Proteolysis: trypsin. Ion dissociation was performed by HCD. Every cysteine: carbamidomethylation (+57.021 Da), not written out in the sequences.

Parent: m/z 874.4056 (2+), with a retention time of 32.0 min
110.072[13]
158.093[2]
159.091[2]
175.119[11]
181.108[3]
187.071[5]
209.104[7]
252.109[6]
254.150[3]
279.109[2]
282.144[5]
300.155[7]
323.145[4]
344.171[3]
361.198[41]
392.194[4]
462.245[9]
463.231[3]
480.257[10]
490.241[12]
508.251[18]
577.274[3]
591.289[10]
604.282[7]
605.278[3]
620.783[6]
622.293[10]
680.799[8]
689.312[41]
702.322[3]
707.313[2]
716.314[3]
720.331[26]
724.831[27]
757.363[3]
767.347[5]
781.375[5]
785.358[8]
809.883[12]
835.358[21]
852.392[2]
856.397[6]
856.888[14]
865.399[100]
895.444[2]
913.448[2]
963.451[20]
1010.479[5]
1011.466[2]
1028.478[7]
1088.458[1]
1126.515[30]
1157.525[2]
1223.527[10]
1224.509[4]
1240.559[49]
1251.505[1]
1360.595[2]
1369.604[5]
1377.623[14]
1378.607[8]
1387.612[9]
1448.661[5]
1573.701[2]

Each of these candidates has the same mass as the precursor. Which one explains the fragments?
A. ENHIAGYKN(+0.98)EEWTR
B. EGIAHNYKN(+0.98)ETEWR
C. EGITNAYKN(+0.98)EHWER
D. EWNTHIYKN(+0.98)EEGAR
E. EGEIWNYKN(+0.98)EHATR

Result: B, EGIAHNYKN(+0.98)ETEWR. Matched b and y ion counts: 14 for A, 26 for B, 9 for C, 4 for D and 5 for E.

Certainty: 99%
Fragment assignments: precursor-H2O++ at 865.399; y(9)+ at 1240.559; y(2)+ at 361.198; y(10)++ at 689.312; y(8)+ at 1126.515; y(11)++ at 724.831; y(5)+ at 720.331; y(6)+ at 835.358; y(7)+ at 963.451; b(5)+ at 508.251; y(10)+ at 1377.623; imm H at 110.072; y(3)+ at 490.241; y(13)++ at 809.883; y(1)+ at 175.119; y(4)+ at 591.289; a(5)+ at 480.257; y(9)-NH3+ at 1223.527; b(6)+ at 622.293; b(12)+ at 1387.612; y(10)-NH3++ at 680.799; b(7)+ at 785.358; b(3)+ at 300.155; int AH at 209.104; b(6)-H2O+ at 604.282; b(9)+ at 1028.478; y(9)++ at 620.783; int HN at 252.109; y(11)+ at 1448.661; b(3)-H2O+ at 282.144; b(7)-H2O+ at 767.347; b(12)-H2O+ at 1369.604; y(12)++ at 781.375; b(2)+ at 187.071; int AHN at 323.145; y(11)-NH3++ at 716.314; y(5)-H2O+ at 702.322; y(2)-NH3+ at 344.171; int AH-CO at 181.108; a(7)+ at 757.363; b(10)+ at 1157.525; b(8)-H2O+ at 895.444; y(10)-NH3+ at 1360.595; b(8)+ at 913.448; b(13)+ at 1573.701; imm W at 159.091; y(1)-NH3+ at 158.093